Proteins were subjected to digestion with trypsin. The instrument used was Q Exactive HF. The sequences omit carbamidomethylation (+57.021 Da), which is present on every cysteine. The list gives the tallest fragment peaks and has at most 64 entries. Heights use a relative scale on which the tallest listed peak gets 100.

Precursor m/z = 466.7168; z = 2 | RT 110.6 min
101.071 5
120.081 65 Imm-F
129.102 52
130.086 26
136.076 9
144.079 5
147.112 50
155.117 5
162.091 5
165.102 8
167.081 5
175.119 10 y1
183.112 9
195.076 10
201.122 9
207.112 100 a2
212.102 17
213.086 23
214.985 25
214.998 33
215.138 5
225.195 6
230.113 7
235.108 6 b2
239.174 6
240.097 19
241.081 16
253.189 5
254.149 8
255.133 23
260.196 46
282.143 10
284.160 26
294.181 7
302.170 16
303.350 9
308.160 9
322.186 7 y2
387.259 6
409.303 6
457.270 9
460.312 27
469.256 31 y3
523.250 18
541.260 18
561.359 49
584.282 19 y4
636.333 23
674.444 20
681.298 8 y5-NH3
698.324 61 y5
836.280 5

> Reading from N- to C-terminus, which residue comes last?
The residue is arginine (R).

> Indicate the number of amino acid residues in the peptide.
7 amino acid residues.

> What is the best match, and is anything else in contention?
SFNDFFR
Assignment confidence: near certain
Lower-ranked matches: nothing close

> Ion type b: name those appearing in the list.
b2.

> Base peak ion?
m/z 207.112: a2, the first 2 residues (SF), charge 1+, minus CO.

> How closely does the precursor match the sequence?
+0.2 ppm, based on a calculated m/z of 466.7167.

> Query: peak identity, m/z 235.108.
m/z 235.108 represents b2, namely the first 2 residues (SF), charge 1+.